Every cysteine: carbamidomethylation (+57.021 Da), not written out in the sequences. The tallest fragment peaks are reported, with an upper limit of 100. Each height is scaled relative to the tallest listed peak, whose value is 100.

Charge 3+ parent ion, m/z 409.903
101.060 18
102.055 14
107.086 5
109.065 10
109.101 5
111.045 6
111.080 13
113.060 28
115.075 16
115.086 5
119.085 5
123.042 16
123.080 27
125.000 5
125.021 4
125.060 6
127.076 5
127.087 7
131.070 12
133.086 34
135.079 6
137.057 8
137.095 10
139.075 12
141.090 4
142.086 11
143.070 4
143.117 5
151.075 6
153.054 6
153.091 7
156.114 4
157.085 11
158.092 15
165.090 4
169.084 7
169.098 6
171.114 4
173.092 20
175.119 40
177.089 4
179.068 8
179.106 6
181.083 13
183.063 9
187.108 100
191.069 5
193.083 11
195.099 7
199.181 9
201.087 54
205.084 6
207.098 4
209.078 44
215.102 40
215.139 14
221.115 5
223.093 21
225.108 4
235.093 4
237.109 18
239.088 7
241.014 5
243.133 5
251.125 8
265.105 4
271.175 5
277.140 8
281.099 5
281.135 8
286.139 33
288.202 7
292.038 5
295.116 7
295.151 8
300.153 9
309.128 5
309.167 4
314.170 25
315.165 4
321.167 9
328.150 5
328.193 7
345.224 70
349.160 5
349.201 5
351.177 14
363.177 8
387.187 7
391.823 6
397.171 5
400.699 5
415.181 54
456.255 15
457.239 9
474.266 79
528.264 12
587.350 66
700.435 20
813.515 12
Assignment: DVAEILLEGLR
Certainty: very strong, 99%
Matched intensity: 53%; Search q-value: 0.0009; Neutral mass: 1226.687 Da
Fragment matches: a(2) = 187.108 | y(4) = 474.266 | y(3) = 345.224 | y(5) = 587.350 | b(4) = 415.181 | int(AE) = 201.087 | b(2) = 215.102 | y(1) = 175.119 | b(3) = 286.139 | int(AEI) = 314.170 | int(AE-CO) = 173.092 | y(6) = 700.435 | y(1)-NH3 = 158.092 | y(4)-H2O = 456.255 | Imm-E = 102.055 | int(EI-CO) = 215.139 | y(7) = 813.515 | b(5) = 528.264 | y(4)-NH3 = 457.239 | int(VAE) = 300.153 | a(4) = 387.187 | y(2) = 288.202 | int(EI) = 243.133 | y(2)-NH3 = 271.175 | int(VA-CO) = 143.117 | b(4)-H2O = 397.171 | int(VA) = 171.114

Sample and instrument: The peptides result from digestion with trypsin. Acquisition details: instrument Q Exactive HF, fragmentation HCD.